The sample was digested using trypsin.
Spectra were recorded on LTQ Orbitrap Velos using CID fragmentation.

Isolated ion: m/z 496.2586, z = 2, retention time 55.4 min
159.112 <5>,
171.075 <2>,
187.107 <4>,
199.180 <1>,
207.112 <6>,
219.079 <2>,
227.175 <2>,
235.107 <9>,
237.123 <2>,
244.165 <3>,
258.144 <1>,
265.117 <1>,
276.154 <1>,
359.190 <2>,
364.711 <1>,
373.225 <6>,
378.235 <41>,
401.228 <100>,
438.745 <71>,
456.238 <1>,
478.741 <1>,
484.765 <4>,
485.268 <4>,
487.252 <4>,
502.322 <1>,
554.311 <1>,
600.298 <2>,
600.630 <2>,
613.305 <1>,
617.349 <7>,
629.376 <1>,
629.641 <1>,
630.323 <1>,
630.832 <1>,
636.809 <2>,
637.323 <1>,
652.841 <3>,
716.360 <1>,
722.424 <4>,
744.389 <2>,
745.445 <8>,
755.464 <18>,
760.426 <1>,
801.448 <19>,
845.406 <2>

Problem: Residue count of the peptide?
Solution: It has 8 residues.

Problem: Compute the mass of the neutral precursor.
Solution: The neutral mass is 990.503 Da, from (m/z − 1.00728) × 2.

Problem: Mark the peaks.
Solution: y2 +EK = 276.154 | y4 +LL = 502.322 | y5 +D = 617.349 | y6 +K = 745.445 | y6++ = 373.225 | y7++ +M = 438.745 | b6 = 716.360 | b7 +E = 845.406 | y2-H2O = 258.144 | y6-NH3++ = 364.711 | a2 = 219.079 | parent-H2O++ = 487.252

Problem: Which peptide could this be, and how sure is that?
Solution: DMKDLLEK
Estimated confidence: secure

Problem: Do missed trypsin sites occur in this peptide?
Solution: No cut occurred after K3, so the count is 1.

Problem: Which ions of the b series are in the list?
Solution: b6 and b7.

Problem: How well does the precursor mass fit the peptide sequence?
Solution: The deviation from the calculated m/z of 496.2601 is -3.0 ppm.

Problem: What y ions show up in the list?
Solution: y2, y4, y5, y6 and y7.